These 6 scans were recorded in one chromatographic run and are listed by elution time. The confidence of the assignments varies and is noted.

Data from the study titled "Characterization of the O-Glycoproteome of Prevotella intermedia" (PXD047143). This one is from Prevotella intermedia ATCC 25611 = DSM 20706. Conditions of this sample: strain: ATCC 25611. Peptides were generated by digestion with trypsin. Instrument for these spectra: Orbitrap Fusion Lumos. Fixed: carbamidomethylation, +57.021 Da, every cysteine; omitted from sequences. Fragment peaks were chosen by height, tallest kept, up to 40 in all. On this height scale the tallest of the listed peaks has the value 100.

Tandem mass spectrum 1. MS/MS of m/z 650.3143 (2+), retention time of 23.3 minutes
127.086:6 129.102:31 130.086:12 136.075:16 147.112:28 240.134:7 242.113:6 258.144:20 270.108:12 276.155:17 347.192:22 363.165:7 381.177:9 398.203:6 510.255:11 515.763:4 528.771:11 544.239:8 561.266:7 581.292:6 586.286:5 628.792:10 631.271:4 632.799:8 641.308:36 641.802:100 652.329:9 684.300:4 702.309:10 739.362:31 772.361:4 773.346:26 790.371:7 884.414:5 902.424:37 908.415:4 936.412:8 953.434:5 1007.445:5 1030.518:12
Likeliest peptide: none found

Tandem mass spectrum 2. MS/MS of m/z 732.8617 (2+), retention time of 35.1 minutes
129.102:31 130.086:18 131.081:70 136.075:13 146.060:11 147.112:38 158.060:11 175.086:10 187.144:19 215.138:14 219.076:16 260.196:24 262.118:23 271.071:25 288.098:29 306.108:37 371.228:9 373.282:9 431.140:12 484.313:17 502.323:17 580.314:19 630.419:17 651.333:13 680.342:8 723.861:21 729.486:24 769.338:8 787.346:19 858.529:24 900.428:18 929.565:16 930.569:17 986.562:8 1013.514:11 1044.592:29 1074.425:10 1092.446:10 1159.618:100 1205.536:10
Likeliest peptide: SW[Dioxidation]DDAEVKEILK
How sure: 90%
Cleavages seen: 10 of 11
Peaks accounted for:
ion	m/z
y1-18	129.102
y1-17	130.086
y1	147.112
y2	260.196
b2-18	288.098
b2	306.108
int. KEI	371.228
y3	373.282
int. DDAE	431.140
y4-18	484.313
y4	502.323
y10^2+	580.314
y5	630.419
y11-18^2+	680.342
precursor-18^2+	723.861
y6	729.486
y7	858.529
y8	929.565
y8 13C	930.569
y9	1044.592
b9	1092.446
y10	1159.618
b10	1205.536

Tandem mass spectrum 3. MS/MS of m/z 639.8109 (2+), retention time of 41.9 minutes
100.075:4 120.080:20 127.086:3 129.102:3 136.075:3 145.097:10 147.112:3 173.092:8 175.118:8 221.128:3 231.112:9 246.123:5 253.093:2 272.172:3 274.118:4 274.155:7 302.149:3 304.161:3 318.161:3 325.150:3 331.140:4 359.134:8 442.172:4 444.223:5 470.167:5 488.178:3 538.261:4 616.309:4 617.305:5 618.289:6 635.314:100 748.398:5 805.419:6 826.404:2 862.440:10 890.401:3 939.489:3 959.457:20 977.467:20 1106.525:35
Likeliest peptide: ATFN[Ammonia-loss]GGLPSFER
How sure: 75%
Peaks accounted for:
ion	m/z
imm. F	120.080
a2	145.097
b2	173.092
y1	175.118
b3-18	302.149
y2	304.161
int. N[Ammonia-loss]GGL	325.150
int. FN[Ammonia-loss]GG	359.134
y4	538.261
y5-18	617.305
y5-17	618.289
y5	635.314
y6	748.398
y7	805.419
y8	862.440
y9	959.457
y10	1106.525

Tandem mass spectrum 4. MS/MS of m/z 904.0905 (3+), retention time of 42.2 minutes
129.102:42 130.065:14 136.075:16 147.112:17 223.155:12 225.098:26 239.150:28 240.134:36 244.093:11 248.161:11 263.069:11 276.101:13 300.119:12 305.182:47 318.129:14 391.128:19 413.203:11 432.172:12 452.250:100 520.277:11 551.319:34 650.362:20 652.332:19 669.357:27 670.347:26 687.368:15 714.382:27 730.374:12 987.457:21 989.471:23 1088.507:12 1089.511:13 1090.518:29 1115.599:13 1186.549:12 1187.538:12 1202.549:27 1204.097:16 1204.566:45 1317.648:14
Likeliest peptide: QKSETISTQDM[Oxidation]QLNTGW[Dioxidation]YVFGTK
How sure: 90%
Cleavages seen: 11 of 22
Peaks accounted for:
ion	m/z
y1-18	129.102
imm. Y	136.075
y1	147.112
b2-18	239.150
b2-17	240.134
int. QD	244.093
y2	248.161
int. DM[Oxidation]	263.069
int. M[Oxidation]Q	276.101
int. SET-18	300.119
y3	305.182
int. SET	318.129
int. QDM[Oxidation]	391.128
int. STQD	432.172
y4	452.250
y5	551.319
b6-18	669.357
b6-17	670.347
b6	687.368
y6	714.382
y8	989.471
y9	1090.518
y10-18	1186.549
y10-17	1187.538
y10	1204.566
y11	1317.648

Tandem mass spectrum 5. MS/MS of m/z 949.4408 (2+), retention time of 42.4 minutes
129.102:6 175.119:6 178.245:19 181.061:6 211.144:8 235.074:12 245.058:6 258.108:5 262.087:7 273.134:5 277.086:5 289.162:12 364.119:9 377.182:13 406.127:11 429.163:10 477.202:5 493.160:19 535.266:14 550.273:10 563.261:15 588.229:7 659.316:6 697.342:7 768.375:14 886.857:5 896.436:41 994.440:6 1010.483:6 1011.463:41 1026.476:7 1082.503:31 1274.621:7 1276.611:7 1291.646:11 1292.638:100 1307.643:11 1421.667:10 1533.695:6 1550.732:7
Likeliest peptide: ISM[Oxidation]EEPLAN[Deamidated]QAFFNNR
How sure: 95%
Cleavages seen: 11 of 15
Peaks accounted for:
ion	m/z
y1	175.119
int. PL	211.144
int. SM[Oxidation]	235.074
int. M[Oxidation]E	277.086
y2	289.162
int. SM[Oxidation]E	364.119
int. M[Oxidation]EE	406.127
b4	477.202
int. SM[Oxidation]EE	493.160
y4	550.273
b5-18	588.229
y5	697.342
y6	768.375
y7	896.436
y8-17	994.440
y8	1011.463
y9	1082.503
y11	1292.638
y12	1421.667
y13-17	1533.695
y13	1550.732

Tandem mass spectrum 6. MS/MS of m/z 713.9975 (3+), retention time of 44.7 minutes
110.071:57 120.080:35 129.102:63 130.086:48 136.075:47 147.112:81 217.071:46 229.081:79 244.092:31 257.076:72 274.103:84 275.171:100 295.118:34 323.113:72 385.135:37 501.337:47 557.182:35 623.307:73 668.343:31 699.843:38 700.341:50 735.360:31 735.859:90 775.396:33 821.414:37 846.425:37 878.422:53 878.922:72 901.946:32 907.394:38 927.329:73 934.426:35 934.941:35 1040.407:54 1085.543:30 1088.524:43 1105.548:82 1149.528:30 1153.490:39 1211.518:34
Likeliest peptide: [Delta:H(2)C(2)]-DDQDGLAHLLEHM[Oxidation]AFNGSK
How sure: 80%
Not ruled out: [Delta:H(2)C(2)]-DDQDGLAHLLEH[Oxidation]MAFNGSK (5%)
Too few site-determining ions to place the modification firmly.
Peaks accounted for, assuming the first:
ion	m/z
imm. H	110.071
imm. F	120.080
y1-18	129.102
y1-17	130.086
y1	147.112
a2	229.081
b2	257.076
b3	385.135
b5	557.182
y6	623.307
y12-64^2+	668.343
y12^2+	700.341
y13^2+	735.859
y16-64^2+	846.425
y16^2+	878.422
y16^2+ 13C	878.922
y10	1149.528